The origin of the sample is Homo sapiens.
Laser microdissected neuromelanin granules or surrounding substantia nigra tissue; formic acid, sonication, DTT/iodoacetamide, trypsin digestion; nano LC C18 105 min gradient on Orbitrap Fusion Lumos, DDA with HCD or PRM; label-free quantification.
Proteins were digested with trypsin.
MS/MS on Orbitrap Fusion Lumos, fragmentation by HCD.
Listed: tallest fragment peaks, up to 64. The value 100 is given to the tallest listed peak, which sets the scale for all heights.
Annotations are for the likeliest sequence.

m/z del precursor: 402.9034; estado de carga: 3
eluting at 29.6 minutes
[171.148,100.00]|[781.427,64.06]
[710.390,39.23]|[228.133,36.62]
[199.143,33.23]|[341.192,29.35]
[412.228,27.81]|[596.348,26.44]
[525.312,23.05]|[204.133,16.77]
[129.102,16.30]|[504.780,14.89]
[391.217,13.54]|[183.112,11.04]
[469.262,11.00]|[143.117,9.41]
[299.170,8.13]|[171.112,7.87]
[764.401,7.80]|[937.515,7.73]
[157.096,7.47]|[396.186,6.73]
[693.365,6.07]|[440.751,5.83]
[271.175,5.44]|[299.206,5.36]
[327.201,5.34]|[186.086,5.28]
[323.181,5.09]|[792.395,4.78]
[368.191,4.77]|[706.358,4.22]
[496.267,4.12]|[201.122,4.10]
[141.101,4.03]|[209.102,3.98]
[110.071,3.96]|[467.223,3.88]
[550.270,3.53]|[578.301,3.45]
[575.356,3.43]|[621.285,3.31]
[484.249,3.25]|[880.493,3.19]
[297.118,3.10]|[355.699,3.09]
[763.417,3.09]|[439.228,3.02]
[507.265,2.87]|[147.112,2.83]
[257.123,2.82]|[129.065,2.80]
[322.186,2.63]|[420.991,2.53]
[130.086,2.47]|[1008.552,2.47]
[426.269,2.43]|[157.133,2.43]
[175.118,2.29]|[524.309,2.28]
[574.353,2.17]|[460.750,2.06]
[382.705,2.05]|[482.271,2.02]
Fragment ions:
mz,ion
175.118,y1 +R
781.427,y6
391.217,y6++
157.096,b2 +VG
426.269,b5 +VGI
271.175,y2-NH3
763.417,y6-H2O
764.401,y6-NH3
382.705,y6-NH3++
129.102,a2
Top hit: VGVGIRSSYIR [possible, 40%]; else another sequence or form [possible, 60%]